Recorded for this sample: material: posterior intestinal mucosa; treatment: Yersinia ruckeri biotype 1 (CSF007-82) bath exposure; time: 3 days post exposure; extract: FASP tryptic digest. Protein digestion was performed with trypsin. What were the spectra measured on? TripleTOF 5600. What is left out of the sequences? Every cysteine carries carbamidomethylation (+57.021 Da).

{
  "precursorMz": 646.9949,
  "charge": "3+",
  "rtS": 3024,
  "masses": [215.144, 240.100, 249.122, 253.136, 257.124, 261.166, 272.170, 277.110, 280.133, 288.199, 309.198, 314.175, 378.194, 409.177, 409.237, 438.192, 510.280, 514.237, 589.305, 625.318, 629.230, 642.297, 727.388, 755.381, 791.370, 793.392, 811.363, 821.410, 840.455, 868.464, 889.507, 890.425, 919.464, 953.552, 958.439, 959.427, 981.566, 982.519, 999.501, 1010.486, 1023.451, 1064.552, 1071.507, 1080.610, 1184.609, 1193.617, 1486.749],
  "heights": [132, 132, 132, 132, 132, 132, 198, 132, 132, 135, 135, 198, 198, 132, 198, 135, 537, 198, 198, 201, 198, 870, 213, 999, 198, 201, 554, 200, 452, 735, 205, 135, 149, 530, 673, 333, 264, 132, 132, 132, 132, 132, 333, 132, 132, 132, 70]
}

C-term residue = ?
Arginine, R.

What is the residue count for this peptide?
A total of 16 residues.

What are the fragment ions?
272.170 y2; 378.194 b6^2+; 510.280 y4; 514.237 b4; 642.297 b5; 727.388 a6; 755.381 b6; 811.363 y7; 868.464 b7; 958.439 y8; 1184.609 y10

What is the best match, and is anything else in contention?
RNENQLIIFADDTHPR (very strong, 99%)

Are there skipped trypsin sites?
1, located after R1.

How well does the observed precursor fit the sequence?
The m/z should be 646.9975 in theory, so the error is -4.1 ppm.